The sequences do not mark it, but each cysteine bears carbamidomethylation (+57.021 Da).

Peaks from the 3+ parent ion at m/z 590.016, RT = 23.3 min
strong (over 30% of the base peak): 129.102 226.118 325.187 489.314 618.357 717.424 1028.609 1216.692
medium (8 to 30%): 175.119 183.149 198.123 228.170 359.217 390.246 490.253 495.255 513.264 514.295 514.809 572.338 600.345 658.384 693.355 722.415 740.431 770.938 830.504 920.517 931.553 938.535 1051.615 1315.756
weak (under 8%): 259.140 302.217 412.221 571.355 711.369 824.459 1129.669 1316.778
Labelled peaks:
- y1-H2O, 129.102
- int(PQ-CO), 198.123
- int(PQ), 226.118
- b2, 228.170
- int(VPQ), 325.187
- y6++, 359.217
- y3, 390.246
- int(PQVS), 412.221
- y4, 489.314
- int(PQVST), 513.264
- y14+++, 514.295
- y9++, 514.809
- y5-H2O, 600.345
- y5, 618.357
- y12++, 658.384
- y6, 717.424
- y13++, 722.415
- b7, 740.431
- y14++, 770.938
- y7, 830.504
- b9-H2O, 920.517
- y8, 931.553
- b9, 938.535
- y9, 1028.609
- b10, 1051.615
- y10, 1129.669
- y11, 1216.692
- y12, 1315.756
Best match: KVPQVSTPTLVEVSRK
Assignment confidence: confident
Molecular formula: C78H138N22O24 | Calculated mass: 1767.0254 Da | Matched intensity: 87% | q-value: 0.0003 | Measured neutral mass: 1767.026 Da | Residues the ladder does not order: K1-V2, S14-K16

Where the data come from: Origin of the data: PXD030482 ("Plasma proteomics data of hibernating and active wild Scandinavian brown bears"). Sample species: Ursus arctos arctos. Plasma proteomics of wild subadult Scandinavian brown bears sampled during hibernation (winter) and in the active state (summer). Paired winter and summer samples from the same bears allow identification of proteins linked to hibernation physiology. Digested with trypsin. Acquisition details: instrument Q Exactive HF, fragmentation HCD.